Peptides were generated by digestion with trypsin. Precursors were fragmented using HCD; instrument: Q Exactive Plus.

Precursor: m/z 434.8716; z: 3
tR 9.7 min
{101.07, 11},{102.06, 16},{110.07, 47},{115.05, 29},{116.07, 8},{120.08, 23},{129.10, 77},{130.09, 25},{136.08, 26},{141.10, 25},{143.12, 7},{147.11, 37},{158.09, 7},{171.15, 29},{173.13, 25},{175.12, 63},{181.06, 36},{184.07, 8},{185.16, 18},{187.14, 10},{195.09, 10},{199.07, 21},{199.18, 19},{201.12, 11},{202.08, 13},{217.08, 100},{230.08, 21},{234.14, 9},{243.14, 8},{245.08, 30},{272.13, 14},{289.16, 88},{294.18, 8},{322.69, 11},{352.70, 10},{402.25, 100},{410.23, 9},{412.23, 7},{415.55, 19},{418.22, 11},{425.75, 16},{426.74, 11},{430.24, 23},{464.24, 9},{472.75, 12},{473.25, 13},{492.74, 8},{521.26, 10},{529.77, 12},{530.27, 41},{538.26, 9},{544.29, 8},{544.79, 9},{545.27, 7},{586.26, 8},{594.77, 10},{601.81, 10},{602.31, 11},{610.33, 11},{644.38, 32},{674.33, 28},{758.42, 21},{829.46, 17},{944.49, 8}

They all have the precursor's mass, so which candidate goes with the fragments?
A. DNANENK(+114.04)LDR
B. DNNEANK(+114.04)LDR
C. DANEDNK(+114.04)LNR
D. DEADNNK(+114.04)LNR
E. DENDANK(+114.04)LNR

DENDANK(+114.04)LNR, listed as E.

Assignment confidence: 0.99
Explained peaks: 102.06 (Imm-E), 158.09 (y1-NH3), 175.12 (y1), 217.08 (a2), 245.08 (b2), 272.13 (y2-NH3), 289.16 (y2), 322.69 (y4++), 402.25 (y3), 464.24 (y7-NH3++), 472.75 (y7++), 521.26 (y8-NH3++), 529.77 (y8++), 644.38 (y4), 758.42 (y5), 829.46 (y6), 944.49 (y7)